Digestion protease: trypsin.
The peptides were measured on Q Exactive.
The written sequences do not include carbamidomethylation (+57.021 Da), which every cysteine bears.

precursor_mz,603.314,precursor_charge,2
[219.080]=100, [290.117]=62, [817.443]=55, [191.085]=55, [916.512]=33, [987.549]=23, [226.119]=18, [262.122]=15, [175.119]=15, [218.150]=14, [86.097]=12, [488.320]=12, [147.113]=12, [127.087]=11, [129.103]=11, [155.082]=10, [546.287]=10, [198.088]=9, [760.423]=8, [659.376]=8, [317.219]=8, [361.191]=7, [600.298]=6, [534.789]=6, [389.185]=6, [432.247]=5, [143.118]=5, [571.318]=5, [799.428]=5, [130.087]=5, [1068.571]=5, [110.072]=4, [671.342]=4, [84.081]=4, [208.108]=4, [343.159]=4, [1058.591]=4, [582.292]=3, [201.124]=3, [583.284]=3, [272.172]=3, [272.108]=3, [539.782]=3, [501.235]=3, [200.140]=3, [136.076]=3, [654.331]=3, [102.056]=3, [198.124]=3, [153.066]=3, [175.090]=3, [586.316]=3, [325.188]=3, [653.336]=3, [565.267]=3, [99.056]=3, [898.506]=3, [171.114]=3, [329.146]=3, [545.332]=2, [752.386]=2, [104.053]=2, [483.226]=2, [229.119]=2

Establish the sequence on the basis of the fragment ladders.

Precursor record: m/z 603.314 | charge 2+ | neutral mass 1204.613 Da.

With water plus a proton (19.018) as the starting point, the y ladder from the C-terminus reads:
y1 147.113: +128.095 = K
y2 218.150: +71.037 = A
y3 317.219: +99.069 = V
y4 432.247: +115.028 = D
y5 546.287: +114.040 = N
y6 659.376: +113.089 = L/I
y7 760.423: +101.047 = T
y8 817.443: +57.020 = G
y9 916.512: +99.069 = V
y10 987.549: +71.037 = A
y11 1058.591: +71.042 = A
The last y ion falls 147.03 short of MH+, which corresponds to M(+15.99)

b fragments, read from the N-terminus, starting with one proton (1.007):
b2 219.080: +218.073 = a gap that fits A + M(+15.99), or M + S (order open)
b3 290.117: +71.037 = A
b4 389.185: +99.068 = V

The assignment is M(ox)AAVGTLNDVAK, and calculation gives its mass as 1204.612 Da. These steps cannot tell L from I.

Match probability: 0.99
Ion assignments: 219.080 (b2) | 290.117 (b3) | 817.443 (y8) | 191.085 (a2) | 916.512 (y9) | 987.549 (y10) | 226.119 (b3-CH4SO) | 262.122 (a3) | 218.150 (y2) | 86.097 (imm. L/I) | 147.113 (y1) | 129.103 (y1-H2O) | 155.082 (b2-CH4SO) | 546.287 (y5) | 760.423 (y7) | 659.376 (y6) | 317.219 (y3) | 361.191 (a4) | 389.185 (b4) | 432.247 (y4) | 143.118 (int AV-CO) | 571.318 (precursor-CH4SO 2+) | 799.428 (y8-H2O) | 130.087 (y1-NH3) | 84.081 (imm. K-NH3) | 343.159 (int LND) | 1058.591 (y11) | 201.124 (y2-NH3) | 272.108 (b3-H2O) | 200.140 (y2-H2O) | 325.188 (b4-CH4SO) | 898.506 (y9-H2O) | 171.114 (int AV) | 329.146 (int NDV) | 104.053 (imm. M)